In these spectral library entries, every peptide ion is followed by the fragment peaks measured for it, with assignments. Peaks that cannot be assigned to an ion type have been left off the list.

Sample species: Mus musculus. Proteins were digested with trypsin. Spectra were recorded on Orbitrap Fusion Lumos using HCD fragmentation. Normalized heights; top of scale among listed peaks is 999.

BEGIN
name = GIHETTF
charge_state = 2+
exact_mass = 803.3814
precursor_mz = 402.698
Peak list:
(110.0713 : 192) "H immonium"
(120.0808 : 999) "F immonium"
(143.1180 : 117) "a(2)"
(166.0863 : 760) "y(1)"
(267.1340 : 47) "y(2)"
(290.1617 : 94) "b(3)-H2O"
(308.1722 : 227) "b(3)"
(350.1467 : 71) "int HET-H2O"
(368.1574 : 43) "int HET"
(409.2198 : 70) "a(4)"
(437.2151 : 140) "b(4)"
(520.2527 : 118) "b(5)-H2O"
(538.2633 : 112) "b(5)"
(611.3143 : 38) "a(6)"
(621.3004 : 106) "b(6)-H2O"
(639.3117 : 40) "b(6)"
END
How sure: 0.90